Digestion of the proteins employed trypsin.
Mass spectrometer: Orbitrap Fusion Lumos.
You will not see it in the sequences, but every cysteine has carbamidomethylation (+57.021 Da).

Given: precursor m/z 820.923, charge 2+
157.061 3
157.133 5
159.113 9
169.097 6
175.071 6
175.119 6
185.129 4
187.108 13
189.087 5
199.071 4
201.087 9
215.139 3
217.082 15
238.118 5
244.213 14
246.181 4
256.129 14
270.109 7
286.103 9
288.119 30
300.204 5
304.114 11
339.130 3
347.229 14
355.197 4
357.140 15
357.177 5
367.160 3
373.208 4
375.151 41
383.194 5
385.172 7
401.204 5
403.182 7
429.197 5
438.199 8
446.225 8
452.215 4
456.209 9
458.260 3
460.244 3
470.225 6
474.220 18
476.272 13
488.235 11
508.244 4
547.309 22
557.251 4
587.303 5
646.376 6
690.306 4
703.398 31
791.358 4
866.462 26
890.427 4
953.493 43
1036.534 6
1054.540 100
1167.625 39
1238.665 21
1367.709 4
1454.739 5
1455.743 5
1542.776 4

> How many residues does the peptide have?
Its length is 16 residues.

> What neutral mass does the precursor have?
Neutral mass = 2 × (m/z − 1.00728) = 1639.831 Da.

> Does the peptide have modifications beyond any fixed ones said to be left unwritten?
No, none to report.

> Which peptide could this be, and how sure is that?
VSSEAITSYGVAETVK - confident, 99%

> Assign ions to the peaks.
  1054.540 y10
  953.493 y9
  375.151 SSEA internal
  1167.625 y11
  703.398 y7
  288.119 SEA internal
  866.462 y8
  547.309 y5
  1238.665 y12
  474.220 b5
  217.082 SE internal
  256.129 b3-H2O
  347.229 y3
  187.108 b2
  476.272 y4
  304.114 SSE internal
  286.103 SSE-H2O internal
  201.087 EA internal
  159.113 a2
  456.209 b5-H2O
  446.225 a5
  270.109 SEA-H2O internal
  385.172 b4-H2O
  403.182 b4
  175.071 SS internal
  646.376 y6
  169.097 b2-H2O
  1036.534 y10-H2O
  1455.743 y14+i
  357.177 GVAE internal
  401.204 SEAI internal
  1454.739 y14
  189.087 TS internal
  587.303 b6
  157.133 AI-CO internal
  185.129 AI internal
  246.181 y2
  373.208 AITS internal
  199.071 SE-H2O internal
  1367.709 y13
  157.061 SS-H2O internal
  215.139 IT internal
  458.260 y4-H2O

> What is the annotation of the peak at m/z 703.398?
You are looking at y7 at m/z 703.398, which corresponds to the last 7 residues (GVAETVK), charge 1+.

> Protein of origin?
Coronin (EHI_122800, C4M5M6), residues 215 to 230.